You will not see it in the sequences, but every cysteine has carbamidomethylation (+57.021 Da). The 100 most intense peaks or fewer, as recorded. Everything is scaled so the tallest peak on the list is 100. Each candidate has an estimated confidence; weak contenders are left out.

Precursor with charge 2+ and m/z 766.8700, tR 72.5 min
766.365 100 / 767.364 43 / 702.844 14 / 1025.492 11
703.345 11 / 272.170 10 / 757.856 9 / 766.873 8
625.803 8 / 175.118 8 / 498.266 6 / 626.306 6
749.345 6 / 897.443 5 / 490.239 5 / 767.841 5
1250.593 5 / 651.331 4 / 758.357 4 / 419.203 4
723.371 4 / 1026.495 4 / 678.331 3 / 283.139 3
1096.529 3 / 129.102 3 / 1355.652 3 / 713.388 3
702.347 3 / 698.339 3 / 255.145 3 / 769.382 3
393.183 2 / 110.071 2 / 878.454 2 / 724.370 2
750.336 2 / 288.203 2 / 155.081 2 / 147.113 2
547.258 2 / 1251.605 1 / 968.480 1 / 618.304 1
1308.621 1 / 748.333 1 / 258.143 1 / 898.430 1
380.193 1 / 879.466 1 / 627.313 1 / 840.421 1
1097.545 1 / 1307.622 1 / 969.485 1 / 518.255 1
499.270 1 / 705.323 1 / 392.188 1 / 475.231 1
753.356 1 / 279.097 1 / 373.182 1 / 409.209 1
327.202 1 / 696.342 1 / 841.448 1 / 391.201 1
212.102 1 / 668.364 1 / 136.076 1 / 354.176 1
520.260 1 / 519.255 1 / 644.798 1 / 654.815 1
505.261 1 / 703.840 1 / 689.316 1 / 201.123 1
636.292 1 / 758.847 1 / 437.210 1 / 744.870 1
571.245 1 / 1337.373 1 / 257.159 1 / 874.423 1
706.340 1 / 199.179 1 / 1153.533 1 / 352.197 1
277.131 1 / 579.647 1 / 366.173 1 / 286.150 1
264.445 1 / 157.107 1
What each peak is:
175.12: y1 +R
272.17: y2 +P
498.27: y4 +PE
698.34: y6 +AE
769.38: y7 +A
840.42: y8 +A
897.44: y9 +G
968.48: y10 +A
1025.49: y11 +G
1096.53: y12 +A
1153.53: y13 +G
1250.59: y14 +P
625.80: y14^2
1307.62: y15 +G
702.84: y16^2 +P
283.14: b4
380.19: b5 +P
437.21: b6 +G
157.11: y1-18
255.15: y2-17
419.20: b6-18
490.24: b7-18
547.26: b8-18
618.30: b9-18
352.20: a5
757.86: precursor-18^2
766.87: precursor^2
155.08: int. GP
212.10: int. GPG
354.18: int. PGAGA
499.27: y4+i
626.31: y14^2+i
703.35: y16^2+i
703.84: y16^2+2i
758.36: precursor-18^2+i
969.49: y10+i
1026.50: y11+i
1251.61: y14+i
1308.62: y15+i
Suggested sequence: AGPGPGAGAGAAAEPEPR
Assignment confidence: 90%
Close rivals: none close
Theoretical neutral mass: 1531.7379 Da | Intensity explained: 40% | Bonds covered: 14 of 17 | From protein: Nucleoredoxin (NXN, Q6DKJ4) | Protein's organism: Homo sapiens | Precursor neutral mass: 1531.725 Da | Stretches of unproven order: A1-G2, A13-E14, P15-E16

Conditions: Taxon: Homo sapiens. Conditions of this sample: material: glioblastoma cell line cells. Precursor fragmentation: HCD.